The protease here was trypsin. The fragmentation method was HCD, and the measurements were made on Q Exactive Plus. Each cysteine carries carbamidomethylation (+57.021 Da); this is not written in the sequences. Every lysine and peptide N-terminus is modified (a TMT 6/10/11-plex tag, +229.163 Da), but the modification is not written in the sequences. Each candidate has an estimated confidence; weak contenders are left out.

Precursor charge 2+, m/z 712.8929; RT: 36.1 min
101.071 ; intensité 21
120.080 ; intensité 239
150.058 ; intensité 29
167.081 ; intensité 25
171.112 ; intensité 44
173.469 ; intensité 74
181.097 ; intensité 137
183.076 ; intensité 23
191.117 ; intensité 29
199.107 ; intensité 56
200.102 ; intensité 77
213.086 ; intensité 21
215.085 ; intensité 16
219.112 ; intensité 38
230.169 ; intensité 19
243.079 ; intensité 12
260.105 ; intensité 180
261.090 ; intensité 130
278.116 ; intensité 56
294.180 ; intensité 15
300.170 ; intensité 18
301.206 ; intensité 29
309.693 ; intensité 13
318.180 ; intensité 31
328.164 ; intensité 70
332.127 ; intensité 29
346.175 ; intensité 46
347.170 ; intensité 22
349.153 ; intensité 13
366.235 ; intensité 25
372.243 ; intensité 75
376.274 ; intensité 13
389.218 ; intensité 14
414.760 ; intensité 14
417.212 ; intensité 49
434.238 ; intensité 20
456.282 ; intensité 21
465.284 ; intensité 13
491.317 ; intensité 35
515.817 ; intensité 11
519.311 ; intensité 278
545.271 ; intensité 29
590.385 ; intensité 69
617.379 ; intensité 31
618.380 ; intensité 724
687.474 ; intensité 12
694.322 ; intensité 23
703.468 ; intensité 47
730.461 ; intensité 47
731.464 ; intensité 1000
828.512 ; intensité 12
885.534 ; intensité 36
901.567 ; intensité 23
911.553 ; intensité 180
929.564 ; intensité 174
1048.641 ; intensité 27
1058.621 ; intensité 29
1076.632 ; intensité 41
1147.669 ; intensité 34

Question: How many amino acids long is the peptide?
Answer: 11 amino acid residues.

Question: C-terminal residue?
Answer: It is methionine (M).

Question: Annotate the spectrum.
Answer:
150.058	y1
278.116	y2
349.153	y3
694.322	y6
301.206	b1
372.243	b2
519.311	b3
618.380	b4
731.464	b5
828.512	b6
929.564	b7
1076.632	b8
1147.669	b9
260.105	y2-H2O
261.090	y2-NH3
332.127	y3-NH3
911.553	b7-H2O
1058.621	b8-H2O
491.317	a3
590.385	a4
703.468	a5
901.567	a7
1048.641	a8
171.112	internal-PT-CO
181.097	internal-PT-H2O
191.117	internal-AF-CO
199.107	internal-PT
200.102	internal-AQ
219.112	internal-AF
318.180	internal-AFV
328.164	internal-PTF-H2O
346.175	internal-PTF
347.170	internal-FAQ
417.212	internal-PTFA
545.271	internal-PTFAQ
101.071	imm. Q
120.080	imm. F
230.169	tag ion

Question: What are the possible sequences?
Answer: AAFVLPTFAQM 99%

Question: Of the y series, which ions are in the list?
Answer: y1, y2, y3 and y6.